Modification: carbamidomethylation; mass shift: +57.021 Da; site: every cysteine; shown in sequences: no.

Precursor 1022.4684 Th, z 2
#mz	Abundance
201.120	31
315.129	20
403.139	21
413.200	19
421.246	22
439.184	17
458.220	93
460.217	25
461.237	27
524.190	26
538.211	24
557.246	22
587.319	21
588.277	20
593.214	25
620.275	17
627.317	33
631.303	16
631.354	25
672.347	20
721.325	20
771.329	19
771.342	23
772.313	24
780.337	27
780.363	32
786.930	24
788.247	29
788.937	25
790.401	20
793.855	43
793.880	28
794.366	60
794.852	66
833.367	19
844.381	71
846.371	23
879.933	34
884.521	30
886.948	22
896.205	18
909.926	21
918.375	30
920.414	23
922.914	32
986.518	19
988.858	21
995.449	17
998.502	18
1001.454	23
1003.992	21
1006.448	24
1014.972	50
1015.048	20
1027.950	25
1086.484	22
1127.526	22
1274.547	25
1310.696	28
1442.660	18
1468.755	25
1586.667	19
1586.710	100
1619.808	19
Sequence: DLQTPESQNLFCCLYR, probability 90%
Formula: C87H134N24O29S2
Calculated mass: 2042.9190 Da
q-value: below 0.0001
Precursor neutral mass: 2042.922 Da
Order not shown by the fragments: D1-Q3, P5-S7, Q8-F11, C12-R16
Annotated peaks:
201.120 a2
458.220 b4
771.329 y5
771.342 b7
793.855 y12²⁺
844.381 y13²⁺
995.449 b9-H2O
1586.710 y12

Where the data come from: The sample was obtained from Mus musculus. The study asks how macrophage metabolism and proteome are reprogrammed in two mouse models of beta-globin disorders: Berkeley sickle cell mice (Berk-ss) and beta-thalassemia mice (Hbbth3/+). Both are compared with background C57BL6/J mice. Spleen macrophages, liver macrophages and peripheral blood mononuclear cells were profiled by metabolomics and proteomics. Sample details: material: spleen macrophages; health: beta-thalassemia; genotype: Hbbth3/+ (heterozygous beta1/beta2 globin deletion). Cleaved with trypsin. Instrument = timsTOF Pro 2.